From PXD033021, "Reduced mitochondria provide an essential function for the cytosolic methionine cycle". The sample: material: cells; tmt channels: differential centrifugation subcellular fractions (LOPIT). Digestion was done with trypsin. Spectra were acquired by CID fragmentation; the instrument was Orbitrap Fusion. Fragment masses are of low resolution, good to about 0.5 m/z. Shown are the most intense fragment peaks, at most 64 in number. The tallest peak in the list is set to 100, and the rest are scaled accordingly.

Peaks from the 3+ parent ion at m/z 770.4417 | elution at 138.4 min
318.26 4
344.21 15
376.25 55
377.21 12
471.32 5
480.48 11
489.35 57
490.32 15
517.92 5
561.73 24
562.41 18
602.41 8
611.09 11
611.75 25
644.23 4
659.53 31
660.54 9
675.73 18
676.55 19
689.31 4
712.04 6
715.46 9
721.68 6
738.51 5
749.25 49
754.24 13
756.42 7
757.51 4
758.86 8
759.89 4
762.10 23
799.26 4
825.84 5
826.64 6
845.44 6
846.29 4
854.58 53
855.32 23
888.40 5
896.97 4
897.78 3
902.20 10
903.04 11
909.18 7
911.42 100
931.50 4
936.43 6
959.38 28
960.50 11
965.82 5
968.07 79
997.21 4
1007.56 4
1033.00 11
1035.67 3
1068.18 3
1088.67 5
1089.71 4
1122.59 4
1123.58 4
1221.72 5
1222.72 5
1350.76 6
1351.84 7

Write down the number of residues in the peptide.
Its length is 16 residues.

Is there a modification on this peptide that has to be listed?
The answer is yes: a TMT 6/10/11-plex tag on the N-terminus and a TMT 6/10/11-plex tag on K16.

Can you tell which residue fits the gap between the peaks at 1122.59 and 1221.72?
They sit 99.13 apart, and that matches valine (V) (residue mass 99.07).

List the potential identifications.
[+229.1629]-NPPPPINYVEWNGLIK[+229.1629]
Assignment confidence: firm
Next best: -

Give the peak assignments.
b14 2+ = 911.42; y2 = 489.35; y1 = 376.25; b13 2+ = 854.58; y4 = 659.53; b9 2+ = 611.75; b8 2+ = 561.73; y9 2+ or b10 2+ = 675.73; b1 = 344.21; y2 13C = 490.32; y1 13C = 377.21; y6 2+ or b7 2+ = 480.48; b14-H2O 2+ = 902.20; y4 13C = 660.54; b5-NH3 = 715.46; y3 = 602.41; y5-NH3 = 756.42; b9 = 1221.72; b12 2+ = 825.84; b9 13C = 1222.72; y7 = 1088.67; y5-NH3 13C = 757.51; b8 = 1122.59; a7 = 931.50